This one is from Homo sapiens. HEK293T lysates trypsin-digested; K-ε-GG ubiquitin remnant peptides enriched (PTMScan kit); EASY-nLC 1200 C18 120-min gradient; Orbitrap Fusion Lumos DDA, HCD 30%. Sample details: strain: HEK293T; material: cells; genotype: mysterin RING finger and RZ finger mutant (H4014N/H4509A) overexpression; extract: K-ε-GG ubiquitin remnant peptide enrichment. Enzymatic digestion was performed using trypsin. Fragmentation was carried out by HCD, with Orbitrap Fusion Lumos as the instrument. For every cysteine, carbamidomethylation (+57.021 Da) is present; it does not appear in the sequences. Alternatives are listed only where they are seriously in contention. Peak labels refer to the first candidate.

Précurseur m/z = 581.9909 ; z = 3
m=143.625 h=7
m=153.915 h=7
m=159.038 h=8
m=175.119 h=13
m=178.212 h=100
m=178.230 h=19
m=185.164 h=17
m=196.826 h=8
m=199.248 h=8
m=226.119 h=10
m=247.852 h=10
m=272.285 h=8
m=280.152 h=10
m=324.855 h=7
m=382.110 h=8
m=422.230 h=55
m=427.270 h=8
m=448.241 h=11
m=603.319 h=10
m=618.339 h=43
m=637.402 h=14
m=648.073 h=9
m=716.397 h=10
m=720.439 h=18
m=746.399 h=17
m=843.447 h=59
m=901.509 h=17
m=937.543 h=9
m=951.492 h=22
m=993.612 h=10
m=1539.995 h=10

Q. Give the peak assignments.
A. 175.12 (y1 +R), 448.24 (y4 +AMA), 618.34 (y6 +GL), 746.40 (y7 +Q), 843.45 (y8 +P), 422.23 (y8^2+), 427.27 (b3 +K(+114.04)LA), 637.40 (b5 +PI), 901.51 (b7 +TY), 720.44 (b6-H2O), 226.12 (internal-PQ)

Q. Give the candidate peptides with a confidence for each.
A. K(+114.04)LAPITYPQGLAMAR
Assignment confidence: 99%
Other candidates: none

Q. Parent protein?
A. Ras-related C3 botulinum toxin substrate 3 (RAC3, P60763), residues 133 to 147.

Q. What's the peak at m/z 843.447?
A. m/z 843.447 is y8: the last 8 residues (PQGLAMAR), charge 1+.

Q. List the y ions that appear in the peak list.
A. y1, y4, y6, y7 and y8.

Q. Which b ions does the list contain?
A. b3, b5 and b7.